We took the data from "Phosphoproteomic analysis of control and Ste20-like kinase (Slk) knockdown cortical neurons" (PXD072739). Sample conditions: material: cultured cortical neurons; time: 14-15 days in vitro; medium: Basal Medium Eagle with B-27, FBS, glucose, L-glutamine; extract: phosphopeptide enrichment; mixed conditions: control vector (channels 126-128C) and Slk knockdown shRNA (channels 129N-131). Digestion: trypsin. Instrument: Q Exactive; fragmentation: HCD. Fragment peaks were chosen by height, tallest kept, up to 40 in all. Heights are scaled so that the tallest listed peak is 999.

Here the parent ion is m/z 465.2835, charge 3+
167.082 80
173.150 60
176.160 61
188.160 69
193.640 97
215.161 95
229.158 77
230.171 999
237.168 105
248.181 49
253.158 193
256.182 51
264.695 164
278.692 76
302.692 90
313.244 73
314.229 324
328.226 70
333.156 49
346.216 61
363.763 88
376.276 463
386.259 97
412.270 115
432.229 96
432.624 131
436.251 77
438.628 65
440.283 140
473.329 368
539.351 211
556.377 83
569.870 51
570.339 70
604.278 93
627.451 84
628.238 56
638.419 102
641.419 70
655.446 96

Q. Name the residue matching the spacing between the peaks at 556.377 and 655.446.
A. With a residue mass of 99.068, valine (V) matches the gap of 99.069.

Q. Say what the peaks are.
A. 230.171 = intact tag, 376.276 = y1, 473.329 = y2, 539.351 = b3-NH3, 440.283 = b2-NH3, 432.624 = p-H3PO4^3, 412.270 = b6-H3PO4^2, 237.168 = y2^2, 638.419 = b4-NH3, 193.640 = b1^2, 655.446 = b4, 627.451 = a4, 556.377 = b3, 229.158 = b2^2, 278.692 = b3^2, 328.226 = b4^2, 641.419 = y4-H3PO4

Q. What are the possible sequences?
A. [+229.1629]-RAVVVS[+79.9663]PK[+229.1629] [0.99]

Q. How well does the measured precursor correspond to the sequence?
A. The calculated m/z comes out at 465.2826, for an error of +1.9 ppm.

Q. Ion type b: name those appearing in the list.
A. b1, b2, b3 and b4.

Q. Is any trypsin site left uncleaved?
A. 1, C-terminal to R1.

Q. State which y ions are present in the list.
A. y1 and y2.